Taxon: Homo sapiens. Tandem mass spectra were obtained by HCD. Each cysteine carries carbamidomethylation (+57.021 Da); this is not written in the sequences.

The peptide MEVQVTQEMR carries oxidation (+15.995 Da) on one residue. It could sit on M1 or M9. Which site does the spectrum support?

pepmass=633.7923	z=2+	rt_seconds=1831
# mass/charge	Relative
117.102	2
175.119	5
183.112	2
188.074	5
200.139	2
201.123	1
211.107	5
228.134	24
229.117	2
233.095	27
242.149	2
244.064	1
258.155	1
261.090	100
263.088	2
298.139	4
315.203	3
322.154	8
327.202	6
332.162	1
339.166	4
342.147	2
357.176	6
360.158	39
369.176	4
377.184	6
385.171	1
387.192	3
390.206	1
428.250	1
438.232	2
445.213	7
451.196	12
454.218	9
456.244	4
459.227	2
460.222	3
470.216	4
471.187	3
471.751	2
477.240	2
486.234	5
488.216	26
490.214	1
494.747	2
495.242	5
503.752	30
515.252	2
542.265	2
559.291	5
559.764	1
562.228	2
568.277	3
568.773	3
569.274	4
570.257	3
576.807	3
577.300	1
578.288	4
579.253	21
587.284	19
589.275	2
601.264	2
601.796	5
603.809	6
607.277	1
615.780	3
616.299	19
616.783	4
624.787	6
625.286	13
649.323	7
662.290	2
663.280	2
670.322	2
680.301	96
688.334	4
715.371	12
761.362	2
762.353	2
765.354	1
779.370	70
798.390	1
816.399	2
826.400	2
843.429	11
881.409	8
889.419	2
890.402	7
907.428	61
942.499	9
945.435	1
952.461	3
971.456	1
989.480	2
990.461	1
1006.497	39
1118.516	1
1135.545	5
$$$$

b2+ at 261.090, y5+ at 680.301 and y6+ at 779.370: consistent with M9, not with M1. The answer is M9, corresponding to MEVQVTQEM(ox)R.

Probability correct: 99%
Assigned peaks: 175.12 [y1+], 183.11 [int VT-H2O], 200.14 [int VQ-CO], 201.12 [int VT], 211.11 [int EV-H2O], 228.13 [int VQ], 229.12 [int EV], 233.10 [a2+], 258.16 [y2-CH4SO+], 261.09 [b2+], 322.15 [y2+], 327.20 [int VQV], 332.16 [a3+], 339.17 [int EVQ-H2O], 342.15 [b3-H2O+], 357.18 [int EVQ], 360.16 [b3+], 428.25 [int VQVT], 445.21 [y7-H2O++], 451.20 [y3+], 454.22 [y7++], 456.24 [int EVQV], 460.22 [a4+], 471.19 [b4-NH3+], 471.75 [y8-CH4SO++], 488.22 [b4+], 494.75 [y8-H2O++], 495.24 [y8-NH3++], 503.75 [y8++], 559.29 [a5+], 559.76 [y9-NH3++], 562.23 [y4-NH3+], 568.28 [y9++], 569.27 [b5-H2O+], 570.26 [b5-NH3+], 579.25 [y4+], 587.28 [b5+], 601.80 [prec-CH4SO++], 624.79 [prec-H2O++], 625.29 [prec-NH3++], 662.29 [y5-H2O+], 663.28 [y5-NH3+], 670.32 [b6-H2O+], 680.30 [y5+], 688.33 [b6+], 715.37 [y6-CH4SO+], 761.36 [y6-H2O+], 779.37 [y6+], 843.43 [y7-CH4SO+], 889.42 [y7-H2O+], 890.40 [y7-NH3+], 907.43 [y7+], 942.50 [y8-CH4SO+], 945.44 [b8+], 1006.50 [y8+], 1118.52 [y9-NH3+], 1135.55 [y9+]